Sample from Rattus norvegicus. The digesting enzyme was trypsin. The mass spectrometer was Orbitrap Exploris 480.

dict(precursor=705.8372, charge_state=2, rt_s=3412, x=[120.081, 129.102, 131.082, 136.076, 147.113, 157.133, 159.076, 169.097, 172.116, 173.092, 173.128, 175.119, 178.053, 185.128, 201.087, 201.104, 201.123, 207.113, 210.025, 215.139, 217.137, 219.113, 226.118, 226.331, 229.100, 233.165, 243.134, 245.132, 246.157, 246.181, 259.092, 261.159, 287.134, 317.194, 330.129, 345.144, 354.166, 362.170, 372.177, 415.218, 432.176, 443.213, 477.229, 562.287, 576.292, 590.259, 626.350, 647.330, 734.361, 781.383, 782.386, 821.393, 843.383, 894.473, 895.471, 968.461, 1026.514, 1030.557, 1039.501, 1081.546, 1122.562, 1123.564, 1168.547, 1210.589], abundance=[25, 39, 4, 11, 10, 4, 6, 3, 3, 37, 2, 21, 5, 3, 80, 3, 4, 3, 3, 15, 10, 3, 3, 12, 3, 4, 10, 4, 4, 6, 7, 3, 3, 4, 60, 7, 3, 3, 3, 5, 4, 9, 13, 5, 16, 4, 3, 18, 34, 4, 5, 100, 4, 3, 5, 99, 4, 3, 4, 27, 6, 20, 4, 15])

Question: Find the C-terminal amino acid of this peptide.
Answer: It is arginine (R).

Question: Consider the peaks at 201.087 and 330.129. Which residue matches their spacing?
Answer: The two peaks differ by 129.042; this matches glutamate (E), residue mass 129.043.

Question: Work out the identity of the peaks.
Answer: 175.119 y1; 246.157 y2; 317.194 y3; 576.292 y5; 647.330 y6; 734.361 y7; 821.393 y8; 968.461 y9; 1081.546 y10; 1210.589 y11; 201.087 b2; 330.129 b3; 443.213 b4; 173.092 a2; 415.218 a4; 131.082 internal SA-CO; 159.076 internal SA; 215.139 internal EL-CO; 233.165 internal LF-CO; 243.134 internal EL; 259.092 internal EE; 261.159 internal LF; 354.166 internal EEL-H2O; 372.177 internal EEL; 120.081 Imm-F

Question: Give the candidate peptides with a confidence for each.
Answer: AEELFSSAVC[+57.0215]AAR [very high]

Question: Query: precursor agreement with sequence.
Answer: m/z calculated: 705.8377. Resulting error: -0.8 ppm.